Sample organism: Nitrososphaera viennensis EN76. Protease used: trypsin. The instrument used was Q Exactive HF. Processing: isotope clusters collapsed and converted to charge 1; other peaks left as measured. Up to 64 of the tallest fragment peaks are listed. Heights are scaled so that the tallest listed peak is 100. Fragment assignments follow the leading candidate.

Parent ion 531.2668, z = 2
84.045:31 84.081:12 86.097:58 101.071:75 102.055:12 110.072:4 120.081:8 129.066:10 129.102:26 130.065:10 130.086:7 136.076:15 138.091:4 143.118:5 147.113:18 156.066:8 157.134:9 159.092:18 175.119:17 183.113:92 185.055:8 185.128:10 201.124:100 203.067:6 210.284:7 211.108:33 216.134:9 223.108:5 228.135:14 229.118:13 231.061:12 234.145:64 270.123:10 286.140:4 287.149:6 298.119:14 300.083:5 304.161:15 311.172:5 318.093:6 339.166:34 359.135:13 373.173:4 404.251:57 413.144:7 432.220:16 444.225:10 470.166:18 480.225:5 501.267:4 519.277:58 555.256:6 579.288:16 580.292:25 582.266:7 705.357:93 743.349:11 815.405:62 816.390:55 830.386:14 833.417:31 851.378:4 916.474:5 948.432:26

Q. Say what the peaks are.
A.
* 147.113 = y1 +K
* 234.145 = y2 +S
* 404.251 = y4 +GI
* 519.277 = y5 +D
* 705.357 = y6 +W
* 833.417 = y7 +Q
* 229.118 = b2 +EV
* 129.102 = y1-H2O
* 130.086 = y1-NH3
* 216.134 = y2-H2O
* 501.267 = y5-H2O
* 815.405 = y7-H2O
* 816.390 = y7-NH3
* 211.108 = b2-H2O
* 339.166 = b3-H2O
* 102.055 = a1
* 201.124 = a2
* 228.135 = int(VQ)
* 286.140 = int(DGI)
* 359.135 = int(WDG)
* 373.173 = int(DGIS)
* 84.045 = imm E-H2O
* 84.081 = imm K-NH3
* 86.097 = imm L/I
* 101.071 = imm Q
* 159.092 = imm W

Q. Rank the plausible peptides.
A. EVQWDGISK
ID confidence: 99%
Competing matches: none close